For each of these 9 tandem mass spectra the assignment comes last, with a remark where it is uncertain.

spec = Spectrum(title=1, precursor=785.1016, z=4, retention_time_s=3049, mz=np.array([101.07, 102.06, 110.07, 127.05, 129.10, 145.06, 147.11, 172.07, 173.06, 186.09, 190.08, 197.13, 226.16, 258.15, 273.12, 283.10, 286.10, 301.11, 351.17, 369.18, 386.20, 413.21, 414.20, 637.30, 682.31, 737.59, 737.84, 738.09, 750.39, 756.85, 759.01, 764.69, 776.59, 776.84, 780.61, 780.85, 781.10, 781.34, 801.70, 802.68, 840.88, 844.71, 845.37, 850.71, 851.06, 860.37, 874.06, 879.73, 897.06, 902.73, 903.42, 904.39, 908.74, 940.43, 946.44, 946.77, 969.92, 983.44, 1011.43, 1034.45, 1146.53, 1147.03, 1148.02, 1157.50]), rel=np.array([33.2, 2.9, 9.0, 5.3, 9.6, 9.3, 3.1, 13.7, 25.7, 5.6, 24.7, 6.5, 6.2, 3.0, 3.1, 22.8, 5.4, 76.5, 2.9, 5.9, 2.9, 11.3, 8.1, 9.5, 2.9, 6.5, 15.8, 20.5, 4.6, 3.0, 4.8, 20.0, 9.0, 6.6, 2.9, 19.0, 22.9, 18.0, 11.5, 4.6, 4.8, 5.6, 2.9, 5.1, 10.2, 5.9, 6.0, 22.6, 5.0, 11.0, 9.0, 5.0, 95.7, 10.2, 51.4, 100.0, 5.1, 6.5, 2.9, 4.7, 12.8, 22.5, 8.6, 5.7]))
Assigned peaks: y24³⁺ iso1 946.77, y23³⁺ 908.74, b3 301.11, y24³⁺ 946.44, imm Q 101.07, b2 173.06, precursor-NH3⁴⁺ iso1 781.10, b3-H2O 283.10, y22³⁺ 879.73, y19²⁺ iso1 1147.03, y19³⁺ 764.69, precursor-NH3⁴⁺ 780.85, precursor-NH3⁴⁺ iso2 781.34, y19²⁺ 1146.53, y3 413.21, y1-H2O 129.10, y5 637.30, a2 145.06, imm H 110.07, b4 414.20, int. PK 226.16, int. GQ 186.09, y16²⁺ 969.92, y21³⁺ 850.71, y14²⁺ 840.88, y6 750.39, a3 273.12, y1 147.11, y2-H2O 258.15, a4 386.20, imm E 102.06, precursor-H2O⁴⁺ 780.61
Best candidate: N[Deamidated]GQISSEEPKQEEEREQGSDEISHHEK - 80%; or NGQ[Deamidated]ISSEEPKQEEEREQGSDEISHHEK - 5%
The fragments leave the site open.

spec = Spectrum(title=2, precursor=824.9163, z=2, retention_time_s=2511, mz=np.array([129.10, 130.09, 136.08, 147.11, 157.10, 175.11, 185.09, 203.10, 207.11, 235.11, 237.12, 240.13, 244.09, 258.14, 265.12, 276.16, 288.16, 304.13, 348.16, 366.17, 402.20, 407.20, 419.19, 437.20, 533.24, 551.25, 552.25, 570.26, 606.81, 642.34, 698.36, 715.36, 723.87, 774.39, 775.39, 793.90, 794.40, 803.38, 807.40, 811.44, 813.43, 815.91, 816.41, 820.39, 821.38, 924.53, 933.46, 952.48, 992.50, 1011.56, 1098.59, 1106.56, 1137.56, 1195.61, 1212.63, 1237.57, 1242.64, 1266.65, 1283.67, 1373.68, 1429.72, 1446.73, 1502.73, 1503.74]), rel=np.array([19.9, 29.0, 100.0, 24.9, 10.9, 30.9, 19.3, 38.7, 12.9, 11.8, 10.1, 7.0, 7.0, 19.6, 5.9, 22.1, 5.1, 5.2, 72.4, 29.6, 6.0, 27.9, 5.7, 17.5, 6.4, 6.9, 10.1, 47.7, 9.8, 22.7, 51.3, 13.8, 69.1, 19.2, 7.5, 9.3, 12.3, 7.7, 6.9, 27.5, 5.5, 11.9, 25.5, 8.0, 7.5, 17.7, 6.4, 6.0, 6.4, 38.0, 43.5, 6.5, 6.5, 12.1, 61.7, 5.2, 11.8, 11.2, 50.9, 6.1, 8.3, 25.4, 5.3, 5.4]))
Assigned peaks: imm Y 136.08, b3-H2O 348.16, y12²⁺ 723.87, y10 1212.63, y5 698.36, y11 1283.67, y4 570.26, y9 1098.59, b2 203.10, y8 1011.56, a2 175.11, b3 366.17, y1-NH3 130.09, y3 407.20, y6 811.44, precursor-NH3²⁺ 816.41, y12 1446.73, y1 147.11, y11²⁺ 642.34, y2 276.16, y1-H2O 129.10, y2-H2O 258.14, b2-H2O 185.09, y13²⁺ 774.39, y7 924.53, b4 437.20, y12-NH3²⁺ 715.36, int. YA-CO 207.11, y10-NH3 1195.61, precursor-H2O²⁺ 815.91, int. YA 235.11, b11 1242.64, y11-NH3 1266.65, int. TY-CO 237.12, y4-H2O 552.25, y10²⁺ 606.81, y12-NH3 1429.72, b8-H2O 820.39, b5 551.25, b5-H2O 533.24, b12 1373.68, int. NSSL 402.20, int. TY 265.12, b4-H2O 419.19, b13 iso1 1503.74, b13 1502.73, int. SSL 288.16
Best candidate: TTYANSSLIKYMEK - 99%
Modifications: none
Backbone bonds with an ion: 13 of 13

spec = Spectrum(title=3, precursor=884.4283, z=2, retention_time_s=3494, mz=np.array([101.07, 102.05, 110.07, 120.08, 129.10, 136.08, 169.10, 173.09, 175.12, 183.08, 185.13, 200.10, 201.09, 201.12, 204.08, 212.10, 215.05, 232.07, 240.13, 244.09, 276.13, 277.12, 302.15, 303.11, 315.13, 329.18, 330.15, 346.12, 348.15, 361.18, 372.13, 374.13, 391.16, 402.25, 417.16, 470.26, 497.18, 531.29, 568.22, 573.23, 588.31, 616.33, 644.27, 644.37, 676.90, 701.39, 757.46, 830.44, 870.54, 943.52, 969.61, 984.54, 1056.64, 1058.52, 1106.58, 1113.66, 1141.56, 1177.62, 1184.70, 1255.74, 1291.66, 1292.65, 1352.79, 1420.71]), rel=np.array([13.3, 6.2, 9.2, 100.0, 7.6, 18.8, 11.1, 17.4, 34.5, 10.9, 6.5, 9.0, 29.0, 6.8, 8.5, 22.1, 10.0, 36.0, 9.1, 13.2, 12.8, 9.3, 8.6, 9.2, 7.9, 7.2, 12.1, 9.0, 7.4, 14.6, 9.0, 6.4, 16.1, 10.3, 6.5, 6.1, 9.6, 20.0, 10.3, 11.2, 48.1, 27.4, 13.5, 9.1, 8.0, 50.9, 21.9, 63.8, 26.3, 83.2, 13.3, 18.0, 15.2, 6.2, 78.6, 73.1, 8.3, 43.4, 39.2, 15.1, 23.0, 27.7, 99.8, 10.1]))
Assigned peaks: imm F 120.08, y9 943.52, y10 1106.58, y8 830.44, y7 701.39, y6 588.31, y11 1177.62, y1 175.12, b2 201.09, y12 1292.65, y5 531.29, imm Y 136.08, a2 173.09, int. FQN[Deamidated] 391.16, y3 361.18, b6-H2O 644.27, imm Q 101.07, int. QN[Deamidated] 244.09, int. FQ 276.13, b3-H2O 330.15, b5-H2O 573.23, b2-H2O 183.08, y13 1420.71, int. QN[Deamidated]A 315.13, b3 348.15, a1 102.05
Best candidate: EAFQN[Deamidated]AYLELGGLGER - 65%; or EAFQ[Deamidated]NAYLELGGLGER - 35%
The fragments leave the site open.

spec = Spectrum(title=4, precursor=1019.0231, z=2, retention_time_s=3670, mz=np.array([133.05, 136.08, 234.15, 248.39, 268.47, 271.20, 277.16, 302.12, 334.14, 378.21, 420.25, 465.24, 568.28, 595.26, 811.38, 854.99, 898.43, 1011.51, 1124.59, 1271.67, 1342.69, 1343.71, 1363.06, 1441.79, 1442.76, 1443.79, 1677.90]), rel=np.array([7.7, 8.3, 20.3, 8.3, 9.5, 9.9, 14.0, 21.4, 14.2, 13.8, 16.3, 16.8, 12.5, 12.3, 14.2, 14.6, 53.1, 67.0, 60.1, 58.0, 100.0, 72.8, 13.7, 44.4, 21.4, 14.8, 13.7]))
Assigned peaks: y12 1342.69, y9 1011.51, y10 1124.59, y11 1271.67, y8 898.43, y13 1441.79, b3-H2O 302.12, y2 234.15, int. STYL 465.24, y4 420.25, y7 811.38, int. YL 277.16, int. TYL 378.21, imm Y 136.08
Best candidate: MSTYLVAFIISDFESVSK - 90%
Modifications: none
Backbone bonds with an ion: 9 of 17

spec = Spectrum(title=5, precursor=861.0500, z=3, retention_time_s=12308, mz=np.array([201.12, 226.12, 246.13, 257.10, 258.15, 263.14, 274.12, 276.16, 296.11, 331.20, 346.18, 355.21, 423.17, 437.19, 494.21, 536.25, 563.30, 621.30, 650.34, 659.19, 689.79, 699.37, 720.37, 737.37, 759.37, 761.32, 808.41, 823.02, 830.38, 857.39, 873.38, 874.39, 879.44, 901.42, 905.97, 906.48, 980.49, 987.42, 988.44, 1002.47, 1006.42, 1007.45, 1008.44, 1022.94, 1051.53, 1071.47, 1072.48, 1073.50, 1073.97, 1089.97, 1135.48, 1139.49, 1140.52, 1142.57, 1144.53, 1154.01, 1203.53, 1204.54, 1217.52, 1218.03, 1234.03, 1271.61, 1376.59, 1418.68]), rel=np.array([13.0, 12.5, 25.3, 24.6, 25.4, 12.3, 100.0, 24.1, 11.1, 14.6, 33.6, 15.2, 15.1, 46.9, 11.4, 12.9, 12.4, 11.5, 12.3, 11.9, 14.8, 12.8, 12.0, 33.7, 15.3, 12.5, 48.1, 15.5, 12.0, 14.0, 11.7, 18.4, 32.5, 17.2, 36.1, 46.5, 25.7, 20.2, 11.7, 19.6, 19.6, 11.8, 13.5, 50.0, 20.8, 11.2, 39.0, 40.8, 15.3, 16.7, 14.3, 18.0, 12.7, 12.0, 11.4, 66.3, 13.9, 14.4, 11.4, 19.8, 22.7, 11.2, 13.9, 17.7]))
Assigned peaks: b2 274.12, y8 808.41, b3 437.19, y7 737.37, y9 879.44, y2-H2O 258.15, a2 246.13, y2 276.16, int. C[Carbamidomethyl]YV 423.17, b4 536.25, y5 563.30, y6 650.34, b6 720.37, int. C[Carbamidomethyl]YVA 494.21
Best candidate: LC[Carbamidomethyl]YVALDFEQ[Deamidated]EMAMAASSSSLEK - 55%; or LC[Carbamidomethyl]YVALDFEQEMAMAASSSSLEK selected as M+1 - 35%
The extra dalton could be deamidation or an isotope peak.

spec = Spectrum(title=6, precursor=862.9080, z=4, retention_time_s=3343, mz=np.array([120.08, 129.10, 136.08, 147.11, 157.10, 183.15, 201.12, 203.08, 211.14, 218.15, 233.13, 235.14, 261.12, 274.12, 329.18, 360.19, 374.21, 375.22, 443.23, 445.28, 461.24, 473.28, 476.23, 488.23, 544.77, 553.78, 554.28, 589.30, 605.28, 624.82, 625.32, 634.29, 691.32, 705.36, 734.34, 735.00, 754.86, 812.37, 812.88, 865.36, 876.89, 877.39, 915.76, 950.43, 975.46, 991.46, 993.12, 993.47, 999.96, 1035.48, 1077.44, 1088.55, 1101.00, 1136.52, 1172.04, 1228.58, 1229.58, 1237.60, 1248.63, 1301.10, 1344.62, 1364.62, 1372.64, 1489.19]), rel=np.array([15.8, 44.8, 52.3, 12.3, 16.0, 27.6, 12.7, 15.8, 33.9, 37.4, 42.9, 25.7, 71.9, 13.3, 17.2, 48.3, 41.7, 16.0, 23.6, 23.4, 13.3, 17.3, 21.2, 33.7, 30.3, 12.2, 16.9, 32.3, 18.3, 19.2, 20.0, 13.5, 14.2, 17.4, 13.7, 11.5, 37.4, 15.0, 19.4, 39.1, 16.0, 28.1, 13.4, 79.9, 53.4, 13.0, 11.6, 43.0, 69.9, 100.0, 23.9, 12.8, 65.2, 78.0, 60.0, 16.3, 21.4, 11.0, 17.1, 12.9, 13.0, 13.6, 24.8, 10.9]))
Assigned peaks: y17²⁺ 1035.48, y15²⁺ 950.43, y19²⁺ 1136.52, int. PY 261.12, y16²⁺ 999.96, y18²⁺ 1101.00, y20²⁺ 1172.04, b10-H2O 975.46, imm Y 136.08, int. PYV 360.19, y1-H2O 129.10, b10 993.47, int. PY-CO 233.13, b3 374.21, y7 865.36, y2 218.15, y12²⁺ 754.86, b2 211.14, a2 183.15, y25²⁺ 1372.64, y9 1077.44, a4 445.28, y4 476.23, y13²⁺ iso1 812.88, y5 605.28, b4 473.28, y3-H2O 329.18, b13 1248.63, y21²⁺ 1228.58, y14²⁺ 876.89, imm F 120.08, int. AM 203.08, y13²⁺ 812.37, y18³⁺ 734.34, int. PYVT 461.24, int. AAM 274.12, b11-H2O 1088.55, y2-NH3 201.12, y1 147.11
Best candidate: LPYVTMGSGSLAAMAVFEDKFRPDMEEEEAK - 85%; or PLYVTMGSGSLAAMAVFEDKFRPDMEEEEAK - 15%
The order of two neighbouring residues is in doubt.
Modifications: none
Backbone bonds with an ion: 20 of 30

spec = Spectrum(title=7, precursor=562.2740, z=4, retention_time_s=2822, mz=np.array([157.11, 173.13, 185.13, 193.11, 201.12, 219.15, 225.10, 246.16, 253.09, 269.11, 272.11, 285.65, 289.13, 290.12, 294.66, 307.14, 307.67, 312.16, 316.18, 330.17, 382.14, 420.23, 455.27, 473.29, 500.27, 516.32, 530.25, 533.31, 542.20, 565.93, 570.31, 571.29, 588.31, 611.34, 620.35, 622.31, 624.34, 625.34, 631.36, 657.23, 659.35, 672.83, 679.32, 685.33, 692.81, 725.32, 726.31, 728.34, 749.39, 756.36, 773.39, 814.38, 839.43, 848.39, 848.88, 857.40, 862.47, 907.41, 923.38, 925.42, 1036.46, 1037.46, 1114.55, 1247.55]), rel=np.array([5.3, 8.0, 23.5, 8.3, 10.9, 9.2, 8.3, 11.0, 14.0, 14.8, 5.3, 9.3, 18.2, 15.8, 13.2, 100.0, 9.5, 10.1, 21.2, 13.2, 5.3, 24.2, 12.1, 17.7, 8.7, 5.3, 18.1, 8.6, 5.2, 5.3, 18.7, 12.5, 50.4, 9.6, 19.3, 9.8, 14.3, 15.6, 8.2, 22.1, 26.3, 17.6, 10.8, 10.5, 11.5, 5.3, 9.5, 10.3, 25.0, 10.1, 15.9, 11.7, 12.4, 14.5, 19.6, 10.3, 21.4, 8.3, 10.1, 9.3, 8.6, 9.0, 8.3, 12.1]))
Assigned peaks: y2 307.14, b5 588.31, b6 659.35, y6 749.39, y3 420.23, y7 862.47, b15-NH3²⁺ 848.88, y5 620.35, b5-H2O 570.31, y2-H2O 289.13, b4 473.29, y11²⁺ 672.83, b7 773.39, y2-NH3 290.12, b15-H2O²⁺ 848.39, int. DH 253.09, b5²⁺ 294.66, b6²⁺ 330.17, b5-NH3 571.29, b11 1247.55, b4-H2O 455.27, b12²⁺ 692.81, int. SL 201.12, b15²⁺ 857.40, y12-H2O²⁺ 728.34, b7-NH3 756.36, y10²⁺ 622.31, b5-H2O²⁺ 285.65, y8²⁺ 500.27, y4 533.31, y9 1114.55, int. DH-CO 225.10, a6 631.36, int. SL-CO 173.13, int. EDH 382.14
Best candidate: RKTSDANETEDHLESLIC[Carbamidomethyl]K - 99%
Modifications: carbamidomethylation on C18
Backbone bonds with an ion: 14 of 18

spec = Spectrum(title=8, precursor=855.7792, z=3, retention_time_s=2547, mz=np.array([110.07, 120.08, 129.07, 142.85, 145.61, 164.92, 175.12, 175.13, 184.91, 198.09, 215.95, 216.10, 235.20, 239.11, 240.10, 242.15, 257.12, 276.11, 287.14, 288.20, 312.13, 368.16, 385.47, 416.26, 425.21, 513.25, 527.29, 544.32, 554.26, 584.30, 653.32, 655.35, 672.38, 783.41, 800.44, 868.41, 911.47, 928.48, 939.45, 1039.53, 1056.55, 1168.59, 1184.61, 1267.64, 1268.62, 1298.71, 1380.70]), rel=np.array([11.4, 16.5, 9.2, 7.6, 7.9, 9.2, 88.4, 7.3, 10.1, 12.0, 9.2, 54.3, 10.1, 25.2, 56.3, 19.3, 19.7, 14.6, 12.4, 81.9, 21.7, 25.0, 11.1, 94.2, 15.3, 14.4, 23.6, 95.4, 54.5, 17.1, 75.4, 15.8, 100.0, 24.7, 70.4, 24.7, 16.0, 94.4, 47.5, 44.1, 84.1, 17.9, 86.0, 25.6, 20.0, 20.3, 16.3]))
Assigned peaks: y5 672.38, y4 544.32, y7 928.48, y3 416.26, y1 175.12, y9 1184.61, y8 1056.55, y2 288.20, b6 653.32, y6 800.44, b5 554.26, int. SQ 216.10, b9 939.45, y8-NH3 1039.53, b12 1267.64, y6-NH3 783.41, b8 868.41, y4-NH3 527.29, b3 312.13, int. QQ 257.12, int. QL 242.15, y9-NH3²⁺ 584.30, b13 1380.70, y7-NH3 911.47, y5-NH3 655.35, b4 425.21, int. SQA 287.14, int. SQ-H2O 198.09, imm H 110.07
Best candidate: SSHLEVSQASQLLQQQQQQQLR selected as M+1 - 90%
Modifications: none
Backbone bonds with an ion: 16 of 21

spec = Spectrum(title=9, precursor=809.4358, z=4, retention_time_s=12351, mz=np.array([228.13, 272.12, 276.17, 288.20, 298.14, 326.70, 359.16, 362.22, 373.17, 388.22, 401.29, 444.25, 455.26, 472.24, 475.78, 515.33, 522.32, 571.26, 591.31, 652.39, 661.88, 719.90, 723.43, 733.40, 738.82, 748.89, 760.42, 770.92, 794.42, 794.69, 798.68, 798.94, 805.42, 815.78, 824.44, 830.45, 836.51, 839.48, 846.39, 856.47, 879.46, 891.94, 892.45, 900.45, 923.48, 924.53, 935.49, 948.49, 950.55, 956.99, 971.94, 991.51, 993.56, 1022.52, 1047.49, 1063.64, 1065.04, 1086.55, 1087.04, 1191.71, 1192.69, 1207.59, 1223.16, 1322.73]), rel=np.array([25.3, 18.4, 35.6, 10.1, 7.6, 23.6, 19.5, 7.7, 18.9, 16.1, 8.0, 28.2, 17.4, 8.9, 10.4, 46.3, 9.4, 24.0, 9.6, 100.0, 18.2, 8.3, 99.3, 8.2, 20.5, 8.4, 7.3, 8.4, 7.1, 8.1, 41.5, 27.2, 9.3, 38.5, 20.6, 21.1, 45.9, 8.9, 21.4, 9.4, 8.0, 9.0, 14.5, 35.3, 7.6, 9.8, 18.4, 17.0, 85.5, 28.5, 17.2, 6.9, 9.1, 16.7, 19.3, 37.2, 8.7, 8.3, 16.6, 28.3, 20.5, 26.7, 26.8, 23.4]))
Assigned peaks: y5 652.39, y6 723.43, y8 950.55, y4 515.33, y7 836.51, y21³⁺ 815.78, y9 1063.64, int. FK 276.17, b16²⁺ 900.45, b17²⁺ 956.99, y10 1191.71, y21²⁺ 1223.16, int. NL 228.13, y5²⁺ 326.70, y11 1322.73, b3 359.16, int. DGV 272.12, y11²⁺ 661.88, b17-NH3²⁺ 948.49, b18²⁺ 1022.52, b19²⁺ iso1 1087.04, y8²⁺ 475.78, y2 288.20, y16²⁺ 924.53, b16-NH3²⁺ 891.94, y14²⁺ 839.48, b19²⁺ 1086.55, y25⁴⁺ 719.90, y3 401.29, y6²⁺ 362.22
Best candidate: [Carbamyl]-LSDGVFKPDTFHGLKNLMQLNLAHNILR - 95%
Modifications: carbamylation on the N-terminus
Backbone bonds with an ion: 15 of 27

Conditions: This sample is of Homo sapiens origin. Proteins were cut into peptides with trypsin. Fragmentation | HCD.